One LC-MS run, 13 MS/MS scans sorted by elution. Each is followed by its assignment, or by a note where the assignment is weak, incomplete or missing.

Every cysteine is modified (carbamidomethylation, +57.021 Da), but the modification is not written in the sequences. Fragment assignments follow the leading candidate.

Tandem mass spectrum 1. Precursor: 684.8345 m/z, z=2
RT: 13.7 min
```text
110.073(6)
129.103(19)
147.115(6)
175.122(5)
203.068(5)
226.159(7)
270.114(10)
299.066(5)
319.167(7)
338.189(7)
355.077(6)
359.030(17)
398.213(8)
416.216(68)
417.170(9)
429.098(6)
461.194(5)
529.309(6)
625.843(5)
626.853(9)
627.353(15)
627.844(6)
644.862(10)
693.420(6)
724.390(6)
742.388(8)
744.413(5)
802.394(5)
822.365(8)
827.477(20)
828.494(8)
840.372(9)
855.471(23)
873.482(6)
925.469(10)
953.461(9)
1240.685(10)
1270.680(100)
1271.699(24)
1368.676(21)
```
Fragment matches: y4 at 416.22 | b8-H3PO4 at 855.47 | precursor at 1368.68 | y1-H2O at 129.10 | int PGD at 270.11 | b8 at 953.46 | b7 at 840.37 | y4-H2O at 398.21 | b7-H2O at 822.37 | b7-H3PO4 at 742.39 | y3 at 319.17 | y1 at 147.12 | y5 at 529.31 | y7 at 744.41
Rank 1: RSS(+79.97)TLSQLPGDK [35%]; else RS(+79.97)STLSQLPGDK [25%]; else RSST(+79.97)LSQLPGDK [15%]; else RSSTLS(+79.97)QLPGDK [10%]
Precursor neutral mass: 1367.654 Da

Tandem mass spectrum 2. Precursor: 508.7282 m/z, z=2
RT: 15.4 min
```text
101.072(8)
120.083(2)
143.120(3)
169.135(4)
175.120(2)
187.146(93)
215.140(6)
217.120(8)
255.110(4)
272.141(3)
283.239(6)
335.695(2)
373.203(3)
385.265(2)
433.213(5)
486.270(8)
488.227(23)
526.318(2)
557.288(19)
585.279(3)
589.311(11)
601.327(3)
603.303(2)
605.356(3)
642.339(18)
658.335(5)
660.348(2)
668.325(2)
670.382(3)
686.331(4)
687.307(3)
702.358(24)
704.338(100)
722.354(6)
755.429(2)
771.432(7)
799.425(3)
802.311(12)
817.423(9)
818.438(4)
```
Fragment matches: y6-H3PO4 at 704.34 | a2 at 187.15 | b6-H3PO4 at 702.36 | y6 at 802.31 | y5-H3PO4 at 589.31 | y7-H3PO4 at 817.42 | b4 at 486.27 | y2 at 217.12 | b2 at 215.14 | y4-H3PO4 at 433.21 | b7-H3PO4 at 799.43 | Imm-F at 120.08
Rank 1: TIDRFS(+79.97)PT [99%]
Calculated mass: 1015.4376 Da; Precursor neutral mass: 1015.442 Da

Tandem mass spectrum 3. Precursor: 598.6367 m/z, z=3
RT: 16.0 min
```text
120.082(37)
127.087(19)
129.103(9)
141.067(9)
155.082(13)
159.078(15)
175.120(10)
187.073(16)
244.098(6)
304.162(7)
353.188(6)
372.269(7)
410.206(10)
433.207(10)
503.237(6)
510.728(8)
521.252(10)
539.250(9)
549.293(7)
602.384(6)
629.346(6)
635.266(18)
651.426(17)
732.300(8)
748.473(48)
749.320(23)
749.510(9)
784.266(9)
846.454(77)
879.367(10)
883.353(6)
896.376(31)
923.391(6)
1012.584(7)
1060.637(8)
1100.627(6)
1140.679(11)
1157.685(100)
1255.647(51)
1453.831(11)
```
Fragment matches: y11-H3PO4 at 1157.69 | y7 at 846.45 | b13 at 1255.65 | y7-H3PO4 at 748.47 | int GP-CO at 127.09 | y6-H3PO4 at 651.43 | b2 at 187.07 | a2 at 159.08 | int GP at 155.08 | int PPSQ at 410.21 | y4-H2O at 521.25 | b6 at 539.25 | y1-H2O at 129.10
Rank 1: GEGPPTPPSQPPLS(+79.97)PKK [90%]
Calculated mass: 1792.8761 Da; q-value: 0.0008; Precursor neutral mass: 1792.888 Da

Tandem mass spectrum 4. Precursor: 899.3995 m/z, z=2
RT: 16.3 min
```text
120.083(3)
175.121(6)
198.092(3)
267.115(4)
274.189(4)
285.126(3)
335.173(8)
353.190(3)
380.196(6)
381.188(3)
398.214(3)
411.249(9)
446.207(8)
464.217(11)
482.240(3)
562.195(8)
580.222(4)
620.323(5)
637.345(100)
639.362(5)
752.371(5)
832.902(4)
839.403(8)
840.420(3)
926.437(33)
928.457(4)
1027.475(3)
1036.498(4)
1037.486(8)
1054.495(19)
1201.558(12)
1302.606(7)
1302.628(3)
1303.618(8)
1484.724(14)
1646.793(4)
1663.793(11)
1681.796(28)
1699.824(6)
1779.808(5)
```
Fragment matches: y5 at 637.35 | y8 at 926.44 | y9 at 1054.50 | y13-H3PO4 at 1484.72 | y10 at 1201.56 | int TFQS at 464.22 | y3 at 411.25 | y11 iso1 at 1303.62 | y7 at 839.40 | y11 at 1302.61 | y1 at 175.12 | y6 at 752.37 | y5-NH3 at 620.32 | y2 at 274.19 | Imm-F at 120.08
Rank 1: QSS(+79.97)LTFQSSDPEHVR [55%]; else QS(+79.97)SLTFQSSDPEHVR [45%]
Precursor neutral mass: 1796.784 Da

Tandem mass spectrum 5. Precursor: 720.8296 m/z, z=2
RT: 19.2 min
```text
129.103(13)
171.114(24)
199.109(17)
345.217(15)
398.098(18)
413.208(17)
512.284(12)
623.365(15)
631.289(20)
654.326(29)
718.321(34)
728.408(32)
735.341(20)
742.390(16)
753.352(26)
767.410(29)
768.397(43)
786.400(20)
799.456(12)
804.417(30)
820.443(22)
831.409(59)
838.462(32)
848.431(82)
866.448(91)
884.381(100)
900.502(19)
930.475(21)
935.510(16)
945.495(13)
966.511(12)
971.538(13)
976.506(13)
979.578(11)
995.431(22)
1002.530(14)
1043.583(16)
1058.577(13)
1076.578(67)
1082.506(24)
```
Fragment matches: y7 at 831.41 | y6 at 718.32 | y6-CH4SO at 654.33 | y7-CH4SO at 767.41 | y8 at 930.48 | y5 at 631.29 | b3 at 398.10 | b4-H3PO4 at 413.21
Rank 1: S(+79.97)TELVLSPDM(+15.99)PR [65%]; else ST(+79.97)ELVLSPDM(+15.99)PR [25%]
Precursor neutral mass: 1439.645 Da

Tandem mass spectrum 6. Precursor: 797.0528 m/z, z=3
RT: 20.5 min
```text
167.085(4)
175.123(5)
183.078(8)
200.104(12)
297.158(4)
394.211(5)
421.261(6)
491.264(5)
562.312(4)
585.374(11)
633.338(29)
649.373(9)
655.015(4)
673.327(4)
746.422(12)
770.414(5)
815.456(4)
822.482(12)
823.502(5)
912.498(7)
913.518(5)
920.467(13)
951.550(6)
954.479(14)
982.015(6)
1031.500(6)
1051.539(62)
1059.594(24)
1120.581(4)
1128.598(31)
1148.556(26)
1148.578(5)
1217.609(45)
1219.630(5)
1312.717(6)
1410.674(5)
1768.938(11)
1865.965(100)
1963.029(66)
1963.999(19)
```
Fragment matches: y18-H3PO4 at 1865.97 | y19-H3PO4 at 1963.03 | y9 at 1051.54 | y11-H3PO4 at 1217.61 | y5 at 633.34 | y8 at 954.48 | b2 at 200.10 | y17-H3PO4 at 1768.94 | b2-NH3 at 183.08 | y3 at 421.26 | y19-H3PO4²⁺ at 982.02 | int PPAQ at 394.21 | int PPPAQ at 491.26 | y1 at 175.12 | int PAQ at 297.16 | b7-H2O at 673.33
Rank 1: AQEPPPAQALAPS(+79.97)PPSHPDVFR [90%]
Calculated mass: 2388.1264 Da; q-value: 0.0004; Precursor neutral mass: 2388.137 Da

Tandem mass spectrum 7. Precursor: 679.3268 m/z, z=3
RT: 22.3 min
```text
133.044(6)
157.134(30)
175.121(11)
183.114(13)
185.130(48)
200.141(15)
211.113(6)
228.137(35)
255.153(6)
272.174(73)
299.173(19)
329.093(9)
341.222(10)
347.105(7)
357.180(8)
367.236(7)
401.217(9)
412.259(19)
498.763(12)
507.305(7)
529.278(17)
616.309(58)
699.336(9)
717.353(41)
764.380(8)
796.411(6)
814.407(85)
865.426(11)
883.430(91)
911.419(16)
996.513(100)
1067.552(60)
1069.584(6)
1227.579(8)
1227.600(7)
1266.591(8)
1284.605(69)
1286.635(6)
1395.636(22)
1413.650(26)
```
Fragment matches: y9-H3PO4 at 996.51 | y8-H3PO4 at 883.43 | y7 at 814.41 | y2 at 272.17 | y12-H3PO4 at 1284.61 | y10-H3PO4 at 1067.55 | y5 at 616.31 | b2 at 185.13 | y6 at 717.35 | int LN at 228.14 | a2 at 157.13 | y13-H3PO4 at 1413.65 | b4 at 412.26 | int ALN at 299.17 | y4 at 529.28 | int LN-CO at 200.14 | y9-H3PO4²⁺ at 498.76 | y1 at 175.12 | int LNL at 341.22 | int EGC-H2O at 329.09 | y3 at 401.22 | y11-H3PO4 at 1227.58 | int NLE at 357.18 | int EGC at 347.11 | Imm-C(cam) at 133.04
Rank 1: IALNLEGCALS(+79.97)PTSQEPR [99%]
Calculated mass: 2034.9446 Da; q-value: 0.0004; Precursor neutral mass: 2034.959 Da

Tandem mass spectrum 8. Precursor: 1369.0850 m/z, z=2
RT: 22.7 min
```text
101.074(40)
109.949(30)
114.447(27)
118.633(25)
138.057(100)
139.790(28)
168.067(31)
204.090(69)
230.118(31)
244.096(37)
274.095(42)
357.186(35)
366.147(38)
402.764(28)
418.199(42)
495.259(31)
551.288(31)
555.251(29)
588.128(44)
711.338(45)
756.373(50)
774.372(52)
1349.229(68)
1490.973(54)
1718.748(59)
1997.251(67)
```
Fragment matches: y15-H3PO4 at 1718.75 | b7 at 774.37 | b4 at 418.20 | y4 at 551.29
Rank 1: TTQSLQDFPVADS(+79.97)EEEAEEEFQK [60%]; else other [40%]
Precursor neutral mass: 2736.155 Da

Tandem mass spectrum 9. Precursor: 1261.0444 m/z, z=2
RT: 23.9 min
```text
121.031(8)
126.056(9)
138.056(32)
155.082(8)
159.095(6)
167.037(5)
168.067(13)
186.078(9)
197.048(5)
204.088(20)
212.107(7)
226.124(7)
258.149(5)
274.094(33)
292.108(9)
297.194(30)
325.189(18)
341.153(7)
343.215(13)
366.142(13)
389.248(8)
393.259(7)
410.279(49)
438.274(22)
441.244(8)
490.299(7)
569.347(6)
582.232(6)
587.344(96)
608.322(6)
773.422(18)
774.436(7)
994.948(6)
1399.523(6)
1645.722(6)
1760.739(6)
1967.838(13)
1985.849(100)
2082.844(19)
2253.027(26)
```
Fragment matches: y17-H3PO4 at 1985.85 | y5 at 587.34 | a5 at 410.28 | a4 at 297.19 | y20-H3PO4 at 2253.03 | b5 at 438.27 | b4 at 325.19 | y6 at 773.42 | int GP at 155.08 | y15-H3PO4 at 1760.74 | Imm-W at 159.10 | y2-H2O at 258.15
Rank 1: LGPGLPQDGS(+79.97)DEEDEEWPTLEK [90%]
Calculated mass: 2520.0581 Da; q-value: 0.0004; Precursor neutral mass: 2520.074 Da

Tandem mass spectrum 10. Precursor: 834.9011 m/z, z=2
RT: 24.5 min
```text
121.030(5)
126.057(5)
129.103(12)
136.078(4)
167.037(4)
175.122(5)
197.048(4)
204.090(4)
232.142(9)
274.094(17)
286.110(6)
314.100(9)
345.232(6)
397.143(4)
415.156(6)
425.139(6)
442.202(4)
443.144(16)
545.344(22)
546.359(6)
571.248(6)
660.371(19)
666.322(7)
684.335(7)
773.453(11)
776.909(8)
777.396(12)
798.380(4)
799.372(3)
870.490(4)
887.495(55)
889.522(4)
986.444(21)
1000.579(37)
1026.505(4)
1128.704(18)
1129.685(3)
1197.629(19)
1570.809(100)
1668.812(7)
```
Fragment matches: y8 at 887.50 | y9 at 1000.58 | y5 at 545.34 | y6 at 660.37 | b4-H3PO4 at 443.14 | y7 at 773.45 | b3-H3PO4 at 314.10 | y2 at 232.14
Rank 1: (+42.01)-SDS(+79.97)EKLNLDSIIGR [55%]; else (+42.01)-S(+79.97)DSEKLNLDSIIGR [45%]
Precursor neutral mass: 1667.788 Da

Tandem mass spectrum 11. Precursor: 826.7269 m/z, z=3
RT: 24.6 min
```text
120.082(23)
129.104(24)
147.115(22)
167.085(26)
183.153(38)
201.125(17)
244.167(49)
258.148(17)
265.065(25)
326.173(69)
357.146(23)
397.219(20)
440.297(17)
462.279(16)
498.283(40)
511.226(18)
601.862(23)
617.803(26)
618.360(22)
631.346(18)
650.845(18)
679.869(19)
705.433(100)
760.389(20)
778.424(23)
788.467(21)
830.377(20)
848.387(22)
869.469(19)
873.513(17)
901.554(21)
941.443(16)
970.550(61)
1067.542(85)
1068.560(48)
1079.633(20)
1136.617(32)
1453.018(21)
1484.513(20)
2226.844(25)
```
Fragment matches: y1 at 147.12 | b8 at 848.39 | y6 at 760.39 | b8-H2O at 830.38 | y5 at 631.35 | y2-NH3 at 258.15
Rank 1: AAEQM(+15.99)STLPIDAPS(+79.97)PLENLEQK [60%]; else other [40%]
Precursor neutral mass: 2477.159 Da

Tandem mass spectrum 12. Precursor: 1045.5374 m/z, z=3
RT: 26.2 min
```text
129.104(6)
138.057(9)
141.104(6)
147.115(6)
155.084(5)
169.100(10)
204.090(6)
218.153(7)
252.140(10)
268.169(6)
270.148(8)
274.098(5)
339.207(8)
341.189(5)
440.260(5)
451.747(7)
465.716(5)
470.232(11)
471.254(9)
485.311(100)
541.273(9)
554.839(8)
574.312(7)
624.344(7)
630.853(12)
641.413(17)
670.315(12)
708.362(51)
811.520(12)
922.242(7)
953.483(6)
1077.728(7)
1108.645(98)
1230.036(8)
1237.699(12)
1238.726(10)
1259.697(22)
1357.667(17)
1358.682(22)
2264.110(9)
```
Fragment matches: y5 at 485.31 | y12 at 1108.65 | b6-H3PO4 at 708.36 | b11-H3PO4 at 1259.70 | b11 iso1 at 1358.68 | b11 at 1357.67 | y7 at 641.41 | y13 at 1237.70 | y9 at 811.52 | int PATAE at 470.23 | int PAT-H2O at 252.14 | int PA at 169.10 | b3 at 471.25 | int PATAEA at 541.27 | int PGLA at 339.21 | int PAT at 270.15 | y2 at 218.15 | b8-H3PO4²⁺ at 451.75 | y1 at 147.12 | int PA-CO at 141.10 | y1-H2O at 129.10 | int PGL at 268.17 | int PG at 155.08 | int PATA at 341.19
Rank 1: WQRPAS(+79.97)PPPFLPATAEAEPAEGLGVPGLAK [90%]
Calculated mass: 3133.5638 Da; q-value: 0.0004; Precursor neutral mass: 3133.590 Da

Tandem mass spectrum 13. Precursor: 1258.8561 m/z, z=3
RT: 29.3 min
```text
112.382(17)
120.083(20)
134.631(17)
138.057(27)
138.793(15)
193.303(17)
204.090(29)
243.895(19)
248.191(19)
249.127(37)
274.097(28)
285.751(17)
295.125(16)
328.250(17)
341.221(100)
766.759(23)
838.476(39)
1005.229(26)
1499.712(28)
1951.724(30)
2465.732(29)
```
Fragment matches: y3 at 341.22 | y8 at 838.48 | b2 at 249.13 | Imm-F at 120.08
Rank 1: FTVDLDS(+79.97)DEDFS(+79.97)GLDEKDEDEDFLPLDATPPK [50%]; else other [50%]
Precursor neutral mass: 3773.546 Da

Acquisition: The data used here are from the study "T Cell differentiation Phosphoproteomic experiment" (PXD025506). The sample analysed here came from Mus musculus. The study asks how T cell receptor, TGF-beta receptor and IL-6 receptor signals combine to shape early kinase signalling during regulatory T cell versus Th17 induction. D10.G4.1 mouse CD4+ T cells were left unactivated or stimulated for 10 min with combinations of CD3/CD28 beads, TGF-beta1 and IL-6 (four biological replicates), and phosphopeptides were quantified label-free. Conditions of this sample: strain: D10.G4.1 T cell line; material: CD4+ T cells; time: 10 min; medium: RPMI 1640 with 10% fetal bovine serum and IL-2; extract: Fe-NTA phosphopeptide enrichment of tryptic digest. Proteolysis: trypsin. Data were collected on Q Exactive HF.